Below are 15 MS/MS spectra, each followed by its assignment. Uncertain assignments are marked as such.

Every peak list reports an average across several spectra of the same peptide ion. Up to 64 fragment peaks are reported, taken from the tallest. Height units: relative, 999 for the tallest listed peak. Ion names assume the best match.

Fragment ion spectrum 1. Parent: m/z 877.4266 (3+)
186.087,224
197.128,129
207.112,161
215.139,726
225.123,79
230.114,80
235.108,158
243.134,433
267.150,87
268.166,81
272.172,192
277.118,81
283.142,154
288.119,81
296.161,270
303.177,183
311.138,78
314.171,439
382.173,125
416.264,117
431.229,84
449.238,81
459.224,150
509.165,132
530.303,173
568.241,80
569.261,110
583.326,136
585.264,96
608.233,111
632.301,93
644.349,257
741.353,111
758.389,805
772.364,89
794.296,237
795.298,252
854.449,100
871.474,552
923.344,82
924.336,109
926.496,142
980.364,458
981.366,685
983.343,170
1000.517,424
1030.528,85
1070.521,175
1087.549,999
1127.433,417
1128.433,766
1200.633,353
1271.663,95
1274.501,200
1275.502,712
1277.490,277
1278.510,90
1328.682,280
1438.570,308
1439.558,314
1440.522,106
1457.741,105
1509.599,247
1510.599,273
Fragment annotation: 303.177 y2; 416.264 y3; 530.303 y4; 644.349 y5; 758.389 y6; 871.474 y7; 1000.517 y8; 1087.549 y9; 1200.633 y10; 1271.663 y11; 1328.682 y12; 1457.741 y13; 186.087 b2; 585.264 b6; 854.449 y7-NH3; 1070.521 y9-NH3; 568.241 b6-NH3; 288.119 int(TEG)
Candidates:
* NANDGISVAQ(deam)TTEGALSEINNNLQR	probable, 95%
Mods: deamidation on Q10 | Calculated mass: 2629.2580 Da | From protein: Flagellin (fliC, P04949) | Position in protein: 67-91 | Order taken from the database: N1-A2, N3-I6, S7-T12, Q24-R25

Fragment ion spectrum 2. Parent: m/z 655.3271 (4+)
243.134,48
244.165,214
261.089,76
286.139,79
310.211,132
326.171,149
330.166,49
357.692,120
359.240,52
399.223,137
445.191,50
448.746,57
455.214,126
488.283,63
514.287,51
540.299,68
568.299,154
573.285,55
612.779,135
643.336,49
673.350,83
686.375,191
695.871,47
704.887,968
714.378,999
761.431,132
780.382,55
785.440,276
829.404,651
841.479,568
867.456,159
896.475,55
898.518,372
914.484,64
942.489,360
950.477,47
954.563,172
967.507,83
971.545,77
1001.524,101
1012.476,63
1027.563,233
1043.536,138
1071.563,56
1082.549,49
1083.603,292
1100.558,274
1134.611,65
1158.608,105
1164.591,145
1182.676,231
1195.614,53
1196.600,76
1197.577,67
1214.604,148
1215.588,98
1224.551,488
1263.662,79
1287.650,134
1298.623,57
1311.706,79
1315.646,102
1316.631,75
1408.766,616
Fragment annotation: 359.240 y3; 488.283 y4; 714.378 y6; 357.692 y6++; 829.404 y7; 942.489 y8; 1043.536 y9; 1100.558 y10; 1214.604 y11; 1315.646 y12; 330.166 b3; 445.191 b4; 573.285 b5; 686.375 b6; 785.440 b7; 898.518 b8; 1027.563 b9; 514.287 b9++; 1082.549 y10-H2O; 1196.600 y11-H2O; 1197.577 y11-NH3; 1298.623 y12-NH3; 243.134 int(IE); 326.171 int(IDP); 455.214 int(IDPE); 1215.588 y11 M+1; 1316.631 y12 M+1
Candidates:
* TDLDKLVIEM(ox)ETNGTIDPEEAIR	confident, 99%
Mods: oxidation on M10 | Calculated mass: 2617.2793 Da | From protein: DNA-directed RNA polymerase subunit alpha (rpoA, P0A7Z4) | Position in protein: 196-218 | Order taken from the database: T1-L3, M10-E11, P18-E19, A21-R23

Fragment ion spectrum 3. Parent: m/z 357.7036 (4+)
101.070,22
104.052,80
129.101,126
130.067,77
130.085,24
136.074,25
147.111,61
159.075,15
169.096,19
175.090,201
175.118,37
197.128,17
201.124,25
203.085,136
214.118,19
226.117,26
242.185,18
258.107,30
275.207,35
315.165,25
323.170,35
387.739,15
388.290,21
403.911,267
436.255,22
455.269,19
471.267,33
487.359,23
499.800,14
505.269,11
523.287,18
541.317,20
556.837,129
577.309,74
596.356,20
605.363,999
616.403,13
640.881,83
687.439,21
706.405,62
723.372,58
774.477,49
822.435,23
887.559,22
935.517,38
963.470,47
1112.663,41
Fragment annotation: 147.111 y1; 275.207 y2; 388.290 y3; 487.359 y4; 616.403 y5; 687.439 y6; 774.477 y7; 387.739 y7++; 887.559 y8; 1112.663 y10; 556.837 y10++; 605.363 y11++; 403.911 y11+++; 640.881 y12++; 129.101 y1-H2O; 130.085 y1-NH3; 499.800 y9-NH3++; 596.356 y11-H2O++; 159.075 int(SA); 169.096 int(AP); 201.124 int(IS); 226.117 int(PQ); 242.185 int(LK); 323.170 int(PPQ); 436.255 int(PPQI); 523.287 int(PPQIS); 101.070 imm Q; 104.052 imm M
Candidates:
* M(ox)APPQISAEVLKK	confident, 99%
Mods: oxidation on M1 | Calculated mass: 1426.7854 Da | From protein: Chaperone protein DnaK (dnaK, P0A6Y8) | Position in protein: 110-122 | Order taken from the database: P4-Q5

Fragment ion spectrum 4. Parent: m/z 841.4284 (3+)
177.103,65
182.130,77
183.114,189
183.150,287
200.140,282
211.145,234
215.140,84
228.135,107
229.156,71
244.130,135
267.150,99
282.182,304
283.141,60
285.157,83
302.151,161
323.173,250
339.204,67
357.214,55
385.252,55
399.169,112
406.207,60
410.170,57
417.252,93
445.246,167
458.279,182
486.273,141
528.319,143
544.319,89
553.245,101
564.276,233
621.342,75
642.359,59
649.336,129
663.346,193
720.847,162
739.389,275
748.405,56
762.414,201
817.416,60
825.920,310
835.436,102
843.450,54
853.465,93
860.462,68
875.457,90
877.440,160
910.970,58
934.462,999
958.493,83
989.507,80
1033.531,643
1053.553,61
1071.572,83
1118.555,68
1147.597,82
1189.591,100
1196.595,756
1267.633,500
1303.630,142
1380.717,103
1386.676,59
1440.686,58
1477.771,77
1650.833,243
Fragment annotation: 528.319 y5; 642.359 y6; 860.462 y8; 989.507 y9; 1118.555 y10; 1189.591 y11; 1303.630 y12; 1440.686 y13; 720.847 y13++; 1650.833 y15; 825.920 y15++; 875.457 y16++; 910.970 y17++; 1053.553 y20++; 1147.597 y22++; 229.156 y2-NH3; 843.450 y8-NH3; 817.416 y15-NH3++; 958.493 y18-H2O++; 399.169 b4-H2O; 835.436 parent-H2O+++; 283.141 int(PNA); 285.157 int(NAV); 357.214 int(ATLA); 385.252 int(TLAV)
Candidates:
* Q(deam)VGMATLAVPIHNAEEAFNPNAVK	confident, 99%
Mods: deamidation on Q1 | Calculated mass: 2521.2635 Da | From protein: 3-deoxy-manno-octulosonate cytidylyltransferase (kdsB, P04951) | Position in protein: 120-143 | Order taken from the database: Q1-V2, G3-M4, A5-L7, P10-I11, A17-F18, P20-K24

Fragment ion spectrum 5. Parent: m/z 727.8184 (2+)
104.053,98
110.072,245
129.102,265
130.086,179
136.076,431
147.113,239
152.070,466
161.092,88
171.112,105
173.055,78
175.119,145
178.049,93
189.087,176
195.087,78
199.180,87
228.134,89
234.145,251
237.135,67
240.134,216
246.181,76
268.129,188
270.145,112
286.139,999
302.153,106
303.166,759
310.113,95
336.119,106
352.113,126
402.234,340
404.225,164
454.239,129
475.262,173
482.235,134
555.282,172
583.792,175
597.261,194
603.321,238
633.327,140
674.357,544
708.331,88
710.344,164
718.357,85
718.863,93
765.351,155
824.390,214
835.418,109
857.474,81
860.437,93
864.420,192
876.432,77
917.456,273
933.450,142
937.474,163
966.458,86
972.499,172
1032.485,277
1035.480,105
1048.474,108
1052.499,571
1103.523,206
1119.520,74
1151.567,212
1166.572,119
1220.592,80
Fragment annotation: 175.119 y1; 404.225 y4; 475.262 y5; 603.321 y6; 674.357 y7; 860.437 y8; 917.456 y9; 1032.485 y10; 1103.523 y11; 173.055 b2; 352.113 b3; 136.076 imm Y
Candidates:
* DGY(ox)ADGWAQAGTAR	confident, 99%
Mods: oxidation on Y3 | Calculated mass: 1453.6222 Da | From protein: Large ribosomal subunit protein uL6 (rplF, P0AG55) | Position in protein: 56-69 | Order taken from the database: D1-G2, G11-A13

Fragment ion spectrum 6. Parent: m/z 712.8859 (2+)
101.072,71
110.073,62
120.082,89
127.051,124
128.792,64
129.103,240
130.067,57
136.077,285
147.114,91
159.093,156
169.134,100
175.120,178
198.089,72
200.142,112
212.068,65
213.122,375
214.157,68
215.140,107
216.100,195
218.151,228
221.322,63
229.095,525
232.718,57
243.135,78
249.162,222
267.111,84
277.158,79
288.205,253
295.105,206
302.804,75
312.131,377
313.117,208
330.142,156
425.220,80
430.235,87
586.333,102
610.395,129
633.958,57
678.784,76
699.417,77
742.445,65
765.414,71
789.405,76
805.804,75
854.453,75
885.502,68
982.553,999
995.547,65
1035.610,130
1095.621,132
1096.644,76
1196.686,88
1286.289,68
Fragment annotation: 147.114 y1; 218.151 y2; 430.235 y4; 586.333 y5; 699.417 y6; 885.502 y7; 982.553 y8; 1196.686 y10; 229.095 b2; 330.142 b3; 995.547 b8; 129.103 y1-H2O; 200.142 y2-H2O; 212.068 b2-NH3; 312.131 b3-H2O; 313.117 b3-NH3; 425.220 b4-H2O; 215.140 int(TL); 765.414 int(PWLRPD); 159.093 imm W
Candidates:
* (cam)-NGTLPWLRPDAK	confident, 99%
Mods: carbamidomethylation on the N-terminus | Calculated mass: 1423.7572 Da | From protein: S-adenosylmethionine synthase (metK, P0A817) | Position in protein: 155-166 | Order taken from the database: N1-G2, P9-D10

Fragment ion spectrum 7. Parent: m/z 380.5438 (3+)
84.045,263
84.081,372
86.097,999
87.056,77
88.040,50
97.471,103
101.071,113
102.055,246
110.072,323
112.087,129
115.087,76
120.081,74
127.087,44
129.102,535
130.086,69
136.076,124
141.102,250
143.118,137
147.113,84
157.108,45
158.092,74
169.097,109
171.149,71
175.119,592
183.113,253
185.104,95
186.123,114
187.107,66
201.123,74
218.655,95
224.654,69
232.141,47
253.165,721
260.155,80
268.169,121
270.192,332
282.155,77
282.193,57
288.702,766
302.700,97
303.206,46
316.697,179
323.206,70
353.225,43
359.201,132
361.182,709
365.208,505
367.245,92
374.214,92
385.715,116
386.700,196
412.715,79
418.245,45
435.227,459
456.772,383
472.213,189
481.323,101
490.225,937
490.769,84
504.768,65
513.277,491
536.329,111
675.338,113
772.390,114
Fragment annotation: 175.119 y1; 361.182 y3; 490.225 y4; 270.192 b2; 367.245 b3; 157.108 y1-H2O; 158.092 y1-NH3; 472.213 y4-H2O; 504.768 y8-H2O++; 253.165 b2-NH3; 127.087 b2-NH3++; 316.697 b5-H2O++; 84.045 imm E-H2O; 86.097 imm L/I; 102.055 imm E; 112.087 imm R-NH3
Candidates:
* IRPPK(cm)EGER	confident, 99%
Mods: carboxymethylation on K5 | Calculated mass: 1138.6095 Da | From protein: Transcription termination factor Rho (rho, P0AG30) | Position in protein: 101-109 | Order taken from the database: I1-R2, P4-K5, G7-E8

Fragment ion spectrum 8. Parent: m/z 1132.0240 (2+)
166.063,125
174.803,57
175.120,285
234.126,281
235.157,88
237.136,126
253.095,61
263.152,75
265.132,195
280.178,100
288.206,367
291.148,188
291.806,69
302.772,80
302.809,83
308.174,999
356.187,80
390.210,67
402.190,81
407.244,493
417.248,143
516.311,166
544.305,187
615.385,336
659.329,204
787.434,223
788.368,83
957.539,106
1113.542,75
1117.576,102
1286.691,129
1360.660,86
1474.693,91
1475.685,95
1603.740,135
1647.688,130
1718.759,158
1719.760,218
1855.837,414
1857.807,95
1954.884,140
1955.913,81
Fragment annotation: 175.120 y1; 288.206 y2; 417.248 y3; 516.311 y4; 615.385 y5; 787.434 y7; 957.539 y9; 1117.576 y10; 1360.660 y12; 1474.693 y13; 1603.740 y14; 1718.759 y15; 1855.837 y16; 1954.884 y17; 291.148 b2-H2O; 390.210 b3-H2O; 237.136 int(HV); 253.095 int(HD); 1475.685 y13 M+1; 1719.760 y15 M+1; 1955.913 y17 M+1
Candidates:
* (cm)-LHVHDENNEC(cam)GIGDVVEIR	confident, 99%
Mods: carboxymethylation on the N-terminus and carbamidomethylation on C10 | Calculated mass: 2262.0335 Da | From protein: Small ribosomal subunit protein uS17 (rpsQ, P0AG63) | Position in protein: 44-62 | Order taken from the database: L1-H2, N8-E9, G11-I12, G13-D14

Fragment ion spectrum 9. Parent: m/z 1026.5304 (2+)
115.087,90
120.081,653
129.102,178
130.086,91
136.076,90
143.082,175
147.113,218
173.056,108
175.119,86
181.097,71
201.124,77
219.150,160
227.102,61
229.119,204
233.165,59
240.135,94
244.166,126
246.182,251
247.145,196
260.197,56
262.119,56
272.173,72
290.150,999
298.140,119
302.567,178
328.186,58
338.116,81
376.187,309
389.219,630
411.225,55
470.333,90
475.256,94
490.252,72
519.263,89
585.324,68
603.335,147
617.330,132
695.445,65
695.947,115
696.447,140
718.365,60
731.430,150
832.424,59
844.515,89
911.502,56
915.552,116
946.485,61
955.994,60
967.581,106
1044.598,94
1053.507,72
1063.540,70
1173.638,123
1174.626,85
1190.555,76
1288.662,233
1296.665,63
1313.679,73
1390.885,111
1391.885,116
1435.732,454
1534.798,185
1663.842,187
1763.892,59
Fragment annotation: 147.113 y1; 246.182 y2; 490.252 y4; 603.335 y5; 731.430 y6; 844.515 y7; 915.552 y8; 1044.598 y9; 1173.638 y10; 1288.662 y11; 1435.732 y12; 718.365 y12++; 1534.798 y13; 1663.842 y14; 832.424 y14++; 143.082 b1; 290.150 b2; 389.219 b3; 617.330 b5; 129.102 y1-H2O; 130.086 y1-NH3; 585.324 y5-H2O; 946.485 y16-H2O++; 115.087 a1; 201.124 int(VE-CO); 219.150 int(FV-CO); 229.119 int(VE); 247.145 int(FV); 328.186 int(VEV); 376.187 int(FVE); 475.256 int(FVEV); 120.081 imm F; 1174.626 y10 M+1
Candidates:
* (carb)-VFVEVFDEEALKLEDVK	confident, 99%
Mods: carbamylation on the N-terminus | Calculated mass: 2051.0463 Da | From protein: GMP synthase [glutamine-hydrolyzing] (guaA, P04079) | Position in protein: 314-330 | Order taken from the database: E14-D15

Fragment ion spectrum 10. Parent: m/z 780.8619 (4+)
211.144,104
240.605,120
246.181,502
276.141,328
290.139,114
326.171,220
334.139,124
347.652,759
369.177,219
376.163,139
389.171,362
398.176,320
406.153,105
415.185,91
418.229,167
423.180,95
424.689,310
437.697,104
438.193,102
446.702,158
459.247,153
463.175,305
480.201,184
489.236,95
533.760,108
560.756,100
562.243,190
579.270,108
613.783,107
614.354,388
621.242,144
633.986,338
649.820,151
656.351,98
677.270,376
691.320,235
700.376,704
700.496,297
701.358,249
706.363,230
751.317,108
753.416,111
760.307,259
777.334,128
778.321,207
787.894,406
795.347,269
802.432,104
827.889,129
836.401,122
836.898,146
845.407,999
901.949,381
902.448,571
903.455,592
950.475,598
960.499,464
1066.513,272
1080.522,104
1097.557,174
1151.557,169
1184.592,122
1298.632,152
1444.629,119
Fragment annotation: 246.181 y2; 418.229 y4; 614.354 y6; 802.432 y8; 960.499 y10; 1097.557 y11; 1184.592 y12; 1298.632 y13; 649.820 y13++; 706.363 y14++; 787.894 y15++; 845.407 y16++; 901.949 y17++; 950.475 y18++; 633.986 y18+++; 1080.522 y11-NH3; 836.401 y16-H2O++; 836.898 y16-NH3++; 290.139 int(TST); 326.171 int(PID); 369.177 int(PVGD); 489.236 int(PIDY); 902.448 y17++ M+1
Candidates:
* CMKM(ox)AMHGVDTPIDYLNSHGTSTPVGDVK	unlikely, 35%
* CMKMAM(ox)HGVDTPIDYLNSHGTSTPVGDVK	unlikely, 35%
* CM(ox)KMAMHGVDTPIDYLNSHGTSTPVGDVK	unlikely, 30%
From protein: 3-oxoacyl-[acyl-carrier-protein] synthase 1 (fabB, P0A953) | Position in protein: 280-308

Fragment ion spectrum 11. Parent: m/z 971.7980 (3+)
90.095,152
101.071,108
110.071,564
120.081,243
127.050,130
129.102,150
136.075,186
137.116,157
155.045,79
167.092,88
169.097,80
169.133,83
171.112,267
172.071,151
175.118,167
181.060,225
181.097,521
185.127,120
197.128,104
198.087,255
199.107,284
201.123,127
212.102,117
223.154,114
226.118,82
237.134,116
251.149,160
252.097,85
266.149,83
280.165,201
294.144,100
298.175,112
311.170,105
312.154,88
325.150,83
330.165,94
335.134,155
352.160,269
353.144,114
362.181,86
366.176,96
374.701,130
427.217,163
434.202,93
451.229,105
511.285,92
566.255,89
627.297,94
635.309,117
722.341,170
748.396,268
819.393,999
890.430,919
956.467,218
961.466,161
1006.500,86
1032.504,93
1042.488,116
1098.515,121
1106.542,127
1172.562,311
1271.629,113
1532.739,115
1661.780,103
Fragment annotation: 175.118 y1; 635.309 y7; 722.341 y8; 819.393 y9; 890.430 y10; 961.466 y11; 1032.504 y12; 172.071 b2; 155.045 b2-NH3; 252.097 b3-NH3; 352.160 b4-H2O; 353.144 b4-NH3; 451.229 b5-H2O; 280.165 int(PTV-H2O); 298.175 int(PTV); 311.170 int(AAAP); 312.154 int(TVE-H2O); 330.165 int(TVE); 366.176 int(EVH); 427.217 int(PTVE); 627.297 int(PTVEAE); 110.071 imm H; 120.081 imm F
Candidates:
* GNPTVEAEVHLEGGFVGM(cam)AAAPSGASTGSR	possible, 55%
* GNPTVEAEVH(cam)LEGGFVGMAAAPSGASTGSR	unlikely, 20%

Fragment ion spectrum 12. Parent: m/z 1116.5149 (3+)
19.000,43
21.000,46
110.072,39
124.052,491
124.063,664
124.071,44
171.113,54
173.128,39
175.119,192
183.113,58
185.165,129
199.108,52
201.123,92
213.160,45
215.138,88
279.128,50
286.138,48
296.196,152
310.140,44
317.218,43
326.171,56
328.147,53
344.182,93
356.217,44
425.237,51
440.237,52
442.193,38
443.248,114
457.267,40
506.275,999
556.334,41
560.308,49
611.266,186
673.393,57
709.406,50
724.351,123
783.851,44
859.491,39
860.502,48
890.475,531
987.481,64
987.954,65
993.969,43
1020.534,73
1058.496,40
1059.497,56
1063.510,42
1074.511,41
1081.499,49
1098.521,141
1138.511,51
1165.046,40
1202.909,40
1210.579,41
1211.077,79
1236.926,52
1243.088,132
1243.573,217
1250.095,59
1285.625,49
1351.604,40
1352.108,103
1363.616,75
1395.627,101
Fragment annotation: 317.218 y3; 560.308 y5; 673.393 y6; 859.491 y8; 201.123 b2; 443.248 b4; 556.334 b5; 183.113 b2-H2O; 296.196 b3-H2O; 425.237 b4-H2O; 173.128 a2
Candidates:
* VTLELSGCPIDANGFC(cys)PM(ox)DKFDSVLNEAVK	possible, 60%

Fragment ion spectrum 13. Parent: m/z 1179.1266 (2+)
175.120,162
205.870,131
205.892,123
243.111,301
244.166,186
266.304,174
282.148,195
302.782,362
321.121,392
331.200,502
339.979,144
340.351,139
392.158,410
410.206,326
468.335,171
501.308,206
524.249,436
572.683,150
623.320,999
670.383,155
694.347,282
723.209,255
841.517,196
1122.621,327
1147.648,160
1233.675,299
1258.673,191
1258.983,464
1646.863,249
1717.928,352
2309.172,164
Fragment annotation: 244.166 y2; 331.200 y3; 501.308 y5; 841.517 y8; 1233.675 y12; 1646.863 y16; 1717.928 y17; 282.148 b2-NH3; 410.206 b3-NH3; 524.249 b4-NH3; 623.320 b5-NH3; 694.347 b6-NH3; 243.111 int(QN)
Candidates:
* (cam)-QLQNVAAQDVSAFSQIVAVSPK	probable, 90%
Mods: carbamidomethylation on the N-terminus | Calculated mass: 2356.2387 Da | From protein: HTH-type transcriptional regulatory protein TyrR (tyrR, P07604) | Position in protein: 191-212 | Order taken from the database: Q1-V5, A7-V10, S11-S14, Q15-V17, A18-V19, P21-K22

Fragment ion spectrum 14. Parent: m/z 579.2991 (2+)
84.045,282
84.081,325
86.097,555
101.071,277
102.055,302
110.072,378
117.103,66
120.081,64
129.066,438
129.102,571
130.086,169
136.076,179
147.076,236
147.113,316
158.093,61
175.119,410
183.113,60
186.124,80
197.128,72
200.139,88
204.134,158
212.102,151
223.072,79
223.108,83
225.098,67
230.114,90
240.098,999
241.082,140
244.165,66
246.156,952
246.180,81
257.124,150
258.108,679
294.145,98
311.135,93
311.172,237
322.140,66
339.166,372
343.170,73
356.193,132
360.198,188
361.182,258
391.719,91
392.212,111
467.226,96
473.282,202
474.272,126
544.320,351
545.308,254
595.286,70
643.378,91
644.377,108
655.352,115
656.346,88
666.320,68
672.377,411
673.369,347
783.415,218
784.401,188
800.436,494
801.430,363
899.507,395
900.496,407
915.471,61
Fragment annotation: 175.119 y1; 246.156 y2; 360.198 y3; 473.282 y4; 544.320 y5; 673.369 y6; 900.496 y8; 258.108 b2; 158.093 y1-NH3; 343.170 y3-NH3; 784.401 y7-NH3; 240.098 b2-H2O; 241.082 b2-NH3; 339.166 b3-H2O; 467.226 b4-H2O; 102.055 a1; 230.114 a2; 356.193 int(QVQ); 84.045 imm E-H2O; 86.097 imm L/I; 101.071 imm Q
Candidates:
* EQVQQ(deam)ALNAR	unlikely, 35%
* EQVQ(deam)QALNAR	unlikely, 35%
* EQVQQALN(deam)AR	unlikely, 30%
From protein: Phenylalanine--tRNA ligase alpha subunit (pheS, P08312) | Position in protein: 65-74

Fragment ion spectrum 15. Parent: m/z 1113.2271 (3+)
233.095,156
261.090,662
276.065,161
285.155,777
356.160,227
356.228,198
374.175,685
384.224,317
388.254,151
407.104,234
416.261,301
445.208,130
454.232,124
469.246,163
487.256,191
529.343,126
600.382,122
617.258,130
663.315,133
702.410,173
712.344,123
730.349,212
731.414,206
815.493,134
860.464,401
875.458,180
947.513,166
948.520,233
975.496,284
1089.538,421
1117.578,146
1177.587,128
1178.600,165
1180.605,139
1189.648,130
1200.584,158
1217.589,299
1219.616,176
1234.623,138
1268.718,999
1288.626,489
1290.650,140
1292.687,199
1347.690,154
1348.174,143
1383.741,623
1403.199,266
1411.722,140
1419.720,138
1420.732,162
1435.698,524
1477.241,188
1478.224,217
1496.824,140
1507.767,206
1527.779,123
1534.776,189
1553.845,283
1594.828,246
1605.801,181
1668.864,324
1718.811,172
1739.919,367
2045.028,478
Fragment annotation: 416.261 y4; 529.343 y5; 600.382 y6; 731.414 y7; 860.464 y8; 975.496 y9; 1089.538 y10; 1217.589 y11; 1288.626 y12; 1435.698 y13; 1534.776 y14; 1605.801 y15; 2045.028 y19; 1177.587 y22++; 1290.650 y24++; 1347.690 y25++; 1411.722 y26++; 1200.584 y11-NH3; 1403.199 y26-NH3++; 1668.864 b15-CH4SO; 1739.919 b16-CH4SO; 445.208 int(EMAL); 1348.174 y25++ M+1
Candidates:
* (ac)-LNVM(ox)QNLLTAHPDVQAVFAQNDEMALGALR	confident, 99%
Mods: acetylation on the N-terminus and oxidation on M4 | Calculated mass: 3336.6595 Da | From protein: Ribose import binding protein RbsB (rbsB, P02925) | Position in protein: 195-224 | Order taken from the database: L1-M4, T9-H11, P12-Q15, G27-R30

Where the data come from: The sample was obtained from Escherichia coli. The experiment used HCD for fragmentation.